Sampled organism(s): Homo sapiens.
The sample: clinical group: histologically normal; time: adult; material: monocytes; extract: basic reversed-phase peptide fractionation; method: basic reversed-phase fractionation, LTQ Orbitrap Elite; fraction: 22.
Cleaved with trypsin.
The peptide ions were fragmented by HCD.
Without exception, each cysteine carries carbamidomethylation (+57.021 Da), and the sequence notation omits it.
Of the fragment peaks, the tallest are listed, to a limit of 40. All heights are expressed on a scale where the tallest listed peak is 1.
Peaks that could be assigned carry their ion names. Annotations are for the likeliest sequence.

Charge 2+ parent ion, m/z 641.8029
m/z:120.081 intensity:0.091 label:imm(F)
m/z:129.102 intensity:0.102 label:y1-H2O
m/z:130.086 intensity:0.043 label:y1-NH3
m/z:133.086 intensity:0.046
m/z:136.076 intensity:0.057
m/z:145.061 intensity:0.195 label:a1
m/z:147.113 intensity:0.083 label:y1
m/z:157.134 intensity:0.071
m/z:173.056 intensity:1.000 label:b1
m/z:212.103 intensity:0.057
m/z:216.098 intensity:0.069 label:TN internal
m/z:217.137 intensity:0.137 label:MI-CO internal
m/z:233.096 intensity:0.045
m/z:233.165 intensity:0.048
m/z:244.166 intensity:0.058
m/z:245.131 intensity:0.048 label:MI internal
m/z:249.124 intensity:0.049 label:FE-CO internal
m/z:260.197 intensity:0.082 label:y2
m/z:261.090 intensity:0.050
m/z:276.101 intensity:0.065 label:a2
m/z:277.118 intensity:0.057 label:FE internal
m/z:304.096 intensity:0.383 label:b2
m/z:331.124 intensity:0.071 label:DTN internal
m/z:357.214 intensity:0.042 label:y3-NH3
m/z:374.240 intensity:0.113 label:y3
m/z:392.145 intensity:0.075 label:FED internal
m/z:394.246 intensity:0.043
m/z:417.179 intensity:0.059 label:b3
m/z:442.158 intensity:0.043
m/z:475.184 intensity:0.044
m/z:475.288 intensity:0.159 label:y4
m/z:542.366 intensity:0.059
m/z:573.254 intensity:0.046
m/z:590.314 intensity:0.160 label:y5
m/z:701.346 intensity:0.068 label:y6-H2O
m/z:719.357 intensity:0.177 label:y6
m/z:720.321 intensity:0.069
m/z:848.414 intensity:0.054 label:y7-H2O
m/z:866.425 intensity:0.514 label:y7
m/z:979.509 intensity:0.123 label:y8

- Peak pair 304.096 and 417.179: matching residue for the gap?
  The spacing comes out at 113.083. That corresponds to leucine or isoleucine (L/I), residue mass 113.084.

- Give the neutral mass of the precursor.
  First m/z − 1.00728, then × 2: 1281.591 Da.

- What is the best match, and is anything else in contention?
  1. [Carbamyl]-EMIFEDTNLK [99%]

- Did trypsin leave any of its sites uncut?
  Zero missed sites.

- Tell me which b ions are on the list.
  b1, b2 and b3.